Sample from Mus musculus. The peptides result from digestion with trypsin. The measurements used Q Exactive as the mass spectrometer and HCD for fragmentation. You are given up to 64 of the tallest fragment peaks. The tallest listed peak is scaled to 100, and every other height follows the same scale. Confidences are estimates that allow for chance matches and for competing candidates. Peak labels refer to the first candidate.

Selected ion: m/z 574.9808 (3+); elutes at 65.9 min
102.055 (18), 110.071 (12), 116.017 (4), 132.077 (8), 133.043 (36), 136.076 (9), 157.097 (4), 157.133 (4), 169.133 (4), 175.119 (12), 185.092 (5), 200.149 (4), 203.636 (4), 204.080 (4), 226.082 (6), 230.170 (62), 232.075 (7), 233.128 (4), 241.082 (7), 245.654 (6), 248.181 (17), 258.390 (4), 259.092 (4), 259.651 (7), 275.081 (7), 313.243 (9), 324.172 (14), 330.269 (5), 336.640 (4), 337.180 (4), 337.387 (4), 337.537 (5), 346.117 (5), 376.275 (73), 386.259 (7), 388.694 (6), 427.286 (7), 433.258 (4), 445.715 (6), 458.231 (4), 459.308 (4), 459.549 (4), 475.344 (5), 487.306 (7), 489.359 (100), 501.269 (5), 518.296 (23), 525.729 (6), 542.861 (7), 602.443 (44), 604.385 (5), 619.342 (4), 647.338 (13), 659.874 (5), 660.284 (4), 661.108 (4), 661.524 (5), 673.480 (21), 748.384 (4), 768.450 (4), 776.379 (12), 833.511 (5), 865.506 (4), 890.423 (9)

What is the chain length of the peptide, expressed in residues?
Its length is 10 residues.

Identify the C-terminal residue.
Lysine [K].

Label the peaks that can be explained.
489.359 y2
376.275 y1
230.170 whole tag
602.443 y3
133.043 a1
518.296 b2
673.480 y4
102.055 imm E
324.172 b3^2
647.338 b3
776.379 b4
890.423 b5
275.081 int NC[Carbamidomethyl]
241.082 int EE-H2O
232.075 int C[Carbamidomethyl]A
487.306 int K[TMT6plex]E
259.651 b2^2
525.729 b6^2
445.715 b5^2
388.694 b4^2
833.511 y5
501.269 b2-NH3
346.117 int NC[Carbamidomethyl]A
204.080 int C[Carbamidomethyl]A-CO
748.384 a4
619.342 a3
259.092 int EE

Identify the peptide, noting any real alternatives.
C[Carbamidomethyl]K[TMT6plex]EENC[Carbamidomethyl]AILK[TMT6plex]
Confidence: firm, 99%

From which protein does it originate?
Thimet oligopeptidase (Thop1, Q8C1A5), residues 248 to 257.